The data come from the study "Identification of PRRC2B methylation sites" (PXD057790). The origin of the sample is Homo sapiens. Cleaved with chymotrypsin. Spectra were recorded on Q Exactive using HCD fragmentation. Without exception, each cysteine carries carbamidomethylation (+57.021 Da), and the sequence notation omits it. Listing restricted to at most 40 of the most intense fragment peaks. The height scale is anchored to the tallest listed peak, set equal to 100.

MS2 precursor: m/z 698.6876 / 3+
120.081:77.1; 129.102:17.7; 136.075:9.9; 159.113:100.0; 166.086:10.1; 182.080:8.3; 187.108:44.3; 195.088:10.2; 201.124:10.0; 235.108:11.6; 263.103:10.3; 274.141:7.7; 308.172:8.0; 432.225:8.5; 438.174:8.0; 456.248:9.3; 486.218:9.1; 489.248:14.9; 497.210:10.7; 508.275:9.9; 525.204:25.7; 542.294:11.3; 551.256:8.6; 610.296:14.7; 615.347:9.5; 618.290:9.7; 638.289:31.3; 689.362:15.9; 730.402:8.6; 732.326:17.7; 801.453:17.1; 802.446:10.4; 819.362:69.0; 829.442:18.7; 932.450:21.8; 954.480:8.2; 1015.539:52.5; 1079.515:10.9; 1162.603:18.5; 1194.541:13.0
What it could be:
#1 SVSSIKQAVDFLSNEGHIY (prob. 99%)
Formula: C93H144N24O31; Precursor error: -0.9 ppm; Explained intensity: 75%; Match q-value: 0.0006; Protein: Replication protein A 32 kDa subunit (RPA2, P15927); Residues: 238-256; Species: Homo sapiens; Termini: one end was not made by the enzyme; Order not fixed by the main ion series: S1-V2, S4-Q7, H17-I18
Ions assigned: a2 (159.11); immonium F (120.08); y7 (819.36); b10 (1015.54); b2 (187.11); y8 (932.45); b11 (1162.60); y6 (732.33); b8 (801.45); y4 (489.25); y10 (1194.54); internal-DF-CO (235.11); y9 (1079.52); internal-DF (263.10); internal-GH (195.09); internal-SI (201.12); b10²⁺ (508.28); immonium Y (136.08); y5 (618.29); b5-H2O (456.25); b7 (730.40); y3 (432.23); y1 (182.08); y17²⁺ (954.48); internal-NEGH (438.17); internal-GHI (308.17); b3 (274.14)